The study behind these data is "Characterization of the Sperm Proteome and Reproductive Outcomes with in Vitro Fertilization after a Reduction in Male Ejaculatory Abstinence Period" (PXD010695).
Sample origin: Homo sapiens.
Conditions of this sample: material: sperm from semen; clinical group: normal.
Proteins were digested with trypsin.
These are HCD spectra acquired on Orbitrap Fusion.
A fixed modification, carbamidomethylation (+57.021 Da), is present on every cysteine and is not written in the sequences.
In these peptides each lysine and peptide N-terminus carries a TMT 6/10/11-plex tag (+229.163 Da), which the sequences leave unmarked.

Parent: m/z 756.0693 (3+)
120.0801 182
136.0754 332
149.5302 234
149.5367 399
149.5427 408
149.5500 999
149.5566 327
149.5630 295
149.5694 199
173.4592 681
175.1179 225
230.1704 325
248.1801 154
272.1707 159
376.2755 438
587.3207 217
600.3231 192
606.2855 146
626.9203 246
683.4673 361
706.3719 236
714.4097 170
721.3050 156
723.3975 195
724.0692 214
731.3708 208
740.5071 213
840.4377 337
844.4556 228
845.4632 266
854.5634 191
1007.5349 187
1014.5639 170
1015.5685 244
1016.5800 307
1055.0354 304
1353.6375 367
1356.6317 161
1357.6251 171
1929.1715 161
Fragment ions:
mz,ion
175.12,y1
272.17,y2
600.32,y5
1014.56,y9
840.44,y16^2
587.32,b3
731.37,b5
844.46,b6
230.17,tag ion
What it could be:
* ELDSGLAESVSTLIWAAPR + a sodium ion in place of a proton (+21.982 Da) (site open), possible, 40%
Precursor neutral mass: 2265.186 Da